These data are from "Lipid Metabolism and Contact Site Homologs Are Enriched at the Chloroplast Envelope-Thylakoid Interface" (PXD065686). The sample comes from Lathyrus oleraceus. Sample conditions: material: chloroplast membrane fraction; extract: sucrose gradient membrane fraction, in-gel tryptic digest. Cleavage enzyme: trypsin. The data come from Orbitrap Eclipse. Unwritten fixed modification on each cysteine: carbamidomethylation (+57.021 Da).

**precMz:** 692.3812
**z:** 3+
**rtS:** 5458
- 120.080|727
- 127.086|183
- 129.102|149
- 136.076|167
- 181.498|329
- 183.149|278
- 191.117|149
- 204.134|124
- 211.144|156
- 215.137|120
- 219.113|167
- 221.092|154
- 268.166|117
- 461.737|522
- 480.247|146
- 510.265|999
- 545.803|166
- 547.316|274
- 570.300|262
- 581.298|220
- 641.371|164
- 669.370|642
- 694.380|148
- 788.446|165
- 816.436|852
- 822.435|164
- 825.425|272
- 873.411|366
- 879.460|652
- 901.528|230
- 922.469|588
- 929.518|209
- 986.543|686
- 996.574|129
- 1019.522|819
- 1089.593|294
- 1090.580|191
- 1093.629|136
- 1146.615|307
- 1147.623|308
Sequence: RIENGVFLGPIGQLTFEGK
Est. probability: 0.99
Elemental formula: C95H151N25O27
Calculated mass: 2074.1211 Da
Error: +0.3 ppm
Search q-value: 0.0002
Source protein: Uncharacterized protein (KIW84_070139, A0A9D4ZU21)
Location: 161-179
Organism: Pisum sativum
Order taken from the database: R1-G5, P10-I11, F16-E17, G18-K19
Labelled peaks: 120.080 imm. F, 127.086 b2-NH3^2, 129.102 y1-H2O, 183.149 int. PI-CO, 191.117 b3-H2O^2, 204.134 y2, 211.144 int. PI, 215.137 int. LT, 268.166 int. LGP, 480.247 y4, 570.300 b5, 581.298 y5, 641.371 a6, 669.370 b6, 694.380 y6, 788.446 a7, 816.436 b7, 822.435 y7, 879.460 y8, 901.528 a8, 929.518 b8, 986.543 b9, 1089.593 y10, 1146.615 y11, 1147.623 y11 M+1